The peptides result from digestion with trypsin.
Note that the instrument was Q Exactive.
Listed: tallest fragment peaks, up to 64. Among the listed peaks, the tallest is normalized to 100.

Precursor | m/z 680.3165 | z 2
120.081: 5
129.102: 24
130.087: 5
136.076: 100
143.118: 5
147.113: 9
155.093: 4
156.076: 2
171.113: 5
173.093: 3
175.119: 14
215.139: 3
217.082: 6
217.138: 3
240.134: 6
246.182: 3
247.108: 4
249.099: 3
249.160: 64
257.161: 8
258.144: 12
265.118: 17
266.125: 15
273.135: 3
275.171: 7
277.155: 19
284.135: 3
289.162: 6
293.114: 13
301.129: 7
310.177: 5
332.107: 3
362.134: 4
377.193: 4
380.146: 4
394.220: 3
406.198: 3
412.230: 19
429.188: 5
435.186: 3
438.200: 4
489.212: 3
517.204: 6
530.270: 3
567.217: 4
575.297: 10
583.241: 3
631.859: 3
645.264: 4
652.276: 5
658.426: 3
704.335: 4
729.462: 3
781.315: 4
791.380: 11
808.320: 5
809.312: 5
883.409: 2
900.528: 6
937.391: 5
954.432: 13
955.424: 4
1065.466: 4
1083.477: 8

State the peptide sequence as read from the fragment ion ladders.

The precursor sits at m/z 680.3165 with charge 2+, so the neutral mass is 1358.618 Da.

y series, C-terminal end first, starting from the mass of water plus a proton (19.018):
y1 147.113: +128.095 = K
y2 275.171: +128.058 = Q
y3 412.230: +137.059 = H
y4 575.297: +163.067 = Y
y5 704.335: +129.038 = E
y7 954.432: +250.097 = a gap, perhaps S + Y
y8 1083.477: +129.045 = E
The gap from the last y ion to the whole peptide (MH+) is 276.15, which corresponds to a gap, perhaps L/I + Y

Reading the b ions from the N-terminus, with a proton (1.007) as the start:
b2 277.155: +276.148 = a gap, perhaps L/I + Y
b3 406.198: +129.043 = E

From these steps alone: [276.148 Da]E[250.097 Da]EYHQK.

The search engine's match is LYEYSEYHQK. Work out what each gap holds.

LY weighs 276.147, for the gap of 276.148.
YS weighs 250.095, for the gap of 250.097.
The peptide's calculated mass is 1358.614 Da.

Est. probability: 99%
Peaks accounted for: 129.102 [y1-H2O], 130.087 [y1-NH3], 136.076 [imm(Y)], 147.113 [y1], 217.082 [internal SE], 249.160 [a2], 257.161 [y2-H2O], 258.144 [y2-NH3], 265.118 [internal YE-CO], 266.125 [internal HQ], 273.135 [internal YH-CO], 275.171 [y2], 277.155 [b2], 293.114 [internal YE], 301.129 [internal YH], 362.134 [internal EYS-H2O], 380.146 [internal EYS], 394.220 [y3-H2O], 406.198 [b3], 412.230 [y3], 429.188 [internal YHQ], 517.204 [internal SEYH], 575.297 [y4], 704.335 [y5], 954.432 [y7], 1065.466 [y8-H2O], 1083.477 [y8]